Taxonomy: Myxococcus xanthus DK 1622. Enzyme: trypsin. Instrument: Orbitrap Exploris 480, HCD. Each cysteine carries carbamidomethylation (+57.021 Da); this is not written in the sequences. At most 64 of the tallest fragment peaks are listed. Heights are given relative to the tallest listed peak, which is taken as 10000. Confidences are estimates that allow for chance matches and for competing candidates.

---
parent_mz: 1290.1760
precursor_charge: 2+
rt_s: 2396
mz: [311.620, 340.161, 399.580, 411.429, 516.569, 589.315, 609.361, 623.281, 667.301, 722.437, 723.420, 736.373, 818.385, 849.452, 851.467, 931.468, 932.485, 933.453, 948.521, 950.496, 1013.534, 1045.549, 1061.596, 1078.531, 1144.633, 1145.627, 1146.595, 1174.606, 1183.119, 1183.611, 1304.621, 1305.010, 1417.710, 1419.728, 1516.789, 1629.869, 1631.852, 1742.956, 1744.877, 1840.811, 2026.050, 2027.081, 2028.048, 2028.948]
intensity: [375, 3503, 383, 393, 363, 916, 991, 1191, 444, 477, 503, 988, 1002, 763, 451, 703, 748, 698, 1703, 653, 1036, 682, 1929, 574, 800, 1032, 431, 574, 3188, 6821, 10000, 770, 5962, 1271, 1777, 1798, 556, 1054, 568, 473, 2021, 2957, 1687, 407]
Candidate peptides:
#1 TIPQNPGELLVLPEFINDNAQTR - 99%
Mods: none | Precursor error: -0.6 ppm | Protein match: Lipoprotein (MXAN_1689, Q1DBN2) | Location: 372-394 | Taxon: Myxococcus xanthus | Precursor neutral mass: 2578.337 Da | Order not shown by the fragments: T1-I2, P3-N5, P6-E8, P13-E14, N17-D18, N19-R23
Annotated peaks:
340.161,internal PQN
589.315,y5
609.361,internal PGELLV
623.281,internal PQNPGE
818.385,y7
931.468,y8
932.485,b9-H2O
933.453,b9-NH3
950.496,b9
1013.534,y18++
1078.531,y9
1144.633,b11-H2O
1145.627,b11-NH3
1174.606,y21-NH3++
1183.119,y21++
1183.611,y21++ M+1
1304.621,y11
1417.710,y12
1516.789,y13
1629.869,y14
1631.852,b15-NH3
1742.956,y15
2026.050,y18